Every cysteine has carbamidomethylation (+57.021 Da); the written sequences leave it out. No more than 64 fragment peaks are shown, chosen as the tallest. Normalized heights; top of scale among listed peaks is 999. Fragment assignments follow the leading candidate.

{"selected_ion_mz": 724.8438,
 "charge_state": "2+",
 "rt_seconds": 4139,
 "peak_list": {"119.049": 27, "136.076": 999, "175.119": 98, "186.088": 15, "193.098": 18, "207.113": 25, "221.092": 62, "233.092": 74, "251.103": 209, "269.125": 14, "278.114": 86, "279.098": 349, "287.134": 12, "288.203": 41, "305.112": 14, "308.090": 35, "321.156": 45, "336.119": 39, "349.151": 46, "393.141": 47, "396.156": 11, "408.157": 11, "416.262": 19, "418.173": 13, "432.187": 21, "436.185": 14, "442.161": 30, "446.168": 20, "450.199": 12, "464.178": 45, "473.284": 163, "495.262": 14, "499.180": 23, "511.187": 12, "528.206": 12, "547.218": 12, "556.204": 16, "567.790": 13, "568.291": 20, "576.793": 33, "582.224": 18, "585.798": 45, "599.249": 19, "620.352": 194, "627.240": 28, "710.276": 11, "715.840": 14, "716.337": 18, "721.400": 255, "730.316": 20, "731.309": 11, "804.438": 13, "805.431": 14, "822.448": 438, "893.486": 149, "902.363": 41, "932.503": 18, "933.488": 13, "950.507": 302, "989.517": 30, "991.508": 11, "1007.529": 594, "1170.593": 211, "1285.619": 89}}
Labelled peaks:
175.119: y1+
288.203: y2+
416.262: y3+
473.284: y4+
620.352: y5+
721.400: y6+
822.448: y7+
893.486: y8+
950.507: y9+
1007.529: y10+
1170.593: y11+
585.798: y11++
1285.619: y12+
279.098: b2+
442.161: b3+
499.180: b4+
556.204: b5+
627.240: b6+
804.438: y7-H2O+
932.503: y9-H2O+
933.488: y9-NH3+
989.517: y10-H2O+
495.262: y10-H2O++
576.793: y11-H2O++
710.276: b7-H2O+
251.103: a2+
528.206: a5+
599.249: a6+
715.840: prec-H2O++
716.337: prec-NH3++
186.088: int GQ
193.098: int YG-CO
221.092: int YG
278.114: int YGG
287.134: int GGAT
336.119: int DYG
349.151: int YGGA
393.141: int DYGG
136.076: immonium Y
Best match: YDYGGATTFGQIR, 0.99
Modified residues: none
Molecular formula: C65H93N17O21
Theoretical neutral mass: 1447.6732 Da
Error: -0.1 ppm
Share of listed intensity explained: 90%
Backbone bonds with an ion: 12 of 12
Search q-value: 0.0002
Protein match: Hemelipoglycoprotein, putative (IscW_ISCW012424, B7QGE3)
Location: 460-472
Taxon: Ixodes scapularis
Precursor neutral mass: 1447.673 Da

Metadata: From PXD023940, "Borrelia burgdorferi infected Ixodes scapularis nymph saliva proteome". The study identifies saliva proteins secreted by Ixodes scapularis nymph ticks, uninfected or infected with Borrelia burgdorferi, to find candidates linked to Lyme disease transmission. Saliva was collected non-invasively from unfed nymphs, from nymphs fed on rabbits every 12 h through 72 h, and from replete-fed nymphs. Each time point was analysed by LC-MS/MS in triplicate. Sample details: organism: Ixodes scapularis; material: saliva. Proteolysis: trypsin. Data were collected on Q Exactive.